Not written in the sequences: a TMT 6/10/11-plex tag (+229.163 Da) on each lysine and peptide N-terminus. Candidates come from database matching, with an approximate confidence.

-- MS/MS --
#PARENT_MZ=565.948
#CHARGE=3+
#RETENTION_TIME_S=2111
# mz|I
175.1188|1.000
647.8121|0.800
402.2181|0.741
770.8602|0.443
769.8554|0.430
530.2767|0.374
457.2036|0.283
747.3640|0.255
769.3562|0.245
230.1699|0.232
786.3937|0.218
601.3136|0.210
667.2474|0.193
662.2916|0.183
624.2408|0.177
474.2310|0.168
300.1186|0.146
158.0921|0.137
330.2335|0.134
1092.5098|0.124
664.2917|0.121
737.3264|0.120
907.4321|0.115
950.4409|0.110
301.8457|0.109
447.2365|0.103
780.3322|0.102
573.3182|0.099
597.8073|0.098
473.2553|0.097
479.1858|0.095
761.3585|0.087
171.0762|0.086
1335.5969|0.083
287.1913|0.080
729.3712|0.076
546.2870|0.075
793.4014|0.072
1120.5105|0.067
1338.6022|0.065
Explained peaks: none made
Proposed peptide: unidentified

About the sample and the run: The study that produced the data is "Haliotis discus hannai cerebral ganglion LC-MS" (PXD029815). Source organism: Haliotis discus hannai. Sample conditions: run type: fraction series; material: cerebral ganglion; time of day: 00:00 (group D) and 12:00 (group L) mixed in TMT set. Proteolytic enzyme: trypsin. Fragment spectra were generated by HCD and measured on LTQ FT.